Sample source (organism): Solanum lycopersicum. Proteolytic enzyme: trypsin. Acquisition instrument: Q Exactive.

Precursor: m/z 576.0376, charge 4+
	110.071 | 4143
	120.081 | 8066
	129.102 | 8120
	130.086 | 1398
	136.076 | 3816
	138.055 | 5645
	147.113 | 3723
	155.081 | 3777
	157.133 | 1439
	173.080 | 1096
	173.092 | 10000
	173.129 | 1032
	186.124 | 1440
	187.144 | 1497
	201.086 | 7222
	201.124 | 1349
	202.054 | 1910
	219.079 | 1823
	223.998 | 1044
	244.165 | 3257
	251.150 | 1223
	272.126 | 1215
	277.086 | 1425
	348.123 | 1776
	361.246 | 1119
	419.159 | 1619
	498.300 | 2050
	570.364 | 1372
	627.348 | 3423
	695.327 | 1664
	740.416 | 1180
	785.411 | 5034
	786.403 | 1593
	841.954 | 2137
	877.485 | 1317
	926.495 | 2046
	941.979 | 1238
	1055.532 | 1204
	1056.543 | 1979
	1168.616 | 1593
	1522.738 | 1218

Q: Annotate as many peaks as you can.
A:
H immonium 110.071
y1-H2O 129.102
y1-NH3 130.086
y1 147.113
a2 173.092
IS-CO internal 173.129
GK internal 186.124
b2 201.086
IS internal 201.124
AM[+15.9949] internal 219.079
HL internal 251.150
b3 272.126
M[+15.9949]E internal 277.086
EAM[+15.9949] internal 348.123
y3 361.246
b4 419.159
y4 498.300
y5 627.348
y6 740.416
y14^2+ 785.411
y15^2+ 841.954
y16^2+ 877.485
y8 926.495
y17^2+ 941.979
y9 1055.532
y10 1168.616

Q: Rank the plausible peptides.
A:
- AEAM[+15.9949]EAISEGKLEDAIEHLTK | 99%